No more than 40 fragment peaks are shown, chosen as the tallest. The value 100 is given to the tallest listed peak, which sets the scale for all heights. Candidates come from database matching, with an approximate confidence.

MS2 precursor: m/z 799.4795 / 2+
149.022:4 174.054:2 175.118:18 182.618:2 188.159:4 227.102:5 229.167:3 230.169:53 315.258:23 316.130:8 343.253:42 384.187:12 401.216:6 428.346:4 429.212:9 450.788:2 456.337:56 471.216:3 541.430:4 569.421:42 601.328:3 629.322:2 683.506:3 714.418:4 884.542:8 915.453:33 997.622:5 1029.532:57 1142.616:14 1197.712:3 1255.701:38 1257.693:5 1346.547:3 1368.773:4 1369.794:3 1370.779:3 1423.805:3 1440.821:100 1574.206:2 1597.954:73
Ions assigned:
175.118  y1
401.216  y3
601.328  y5
714.418  y6
1029.532  y8
1142.616  y9
1255.701  y10
343.253  b1
456.337  b2
569.421  b3
884.542  b5
997.622  b6
384.187  y3-NH3
471.216  y4-NH3
915.453  y7-NH3
315.258  a1
428.346  a2
541.430  a3
1597.954  precursor
227.102  internal PE
316.130  internal PW[Dioxidation]
429.212  internal IPW[Dioxidation]
230.169  intact tag
Proposed peptide: [TMT6plex]-ILIPW[Dioxidation]LLSPER
Match confidence: 0.90
Mods: a TMT 6/10/11-plex tag on the N-terminus and dioxidation on W5
Elemental formula: C73[13C]4H125N16[15N]O19
Calculated monoisotopic mass: 1596.9442 Da
Error: +0.1 ppm
Bond coverage: 7 of 10
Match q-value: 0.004
Species: Mus musculus
Precursor neutral mass: 1596.944 Da
Order not fixed by the main ion series: P4-W5, L7-S8, P9-E10

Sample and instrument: Biological source: Mus musculus. Sample conditions: material: brain myelin; mixed conditions: wild type and FA2H knockout at 6, 13 and 17 months. Protease for the digest: trypsin. Analysis was carried out on LTQ Orbitrap Velos. Where isotope peaks gave a fragment's charge, it was converted to its singly charged m/z.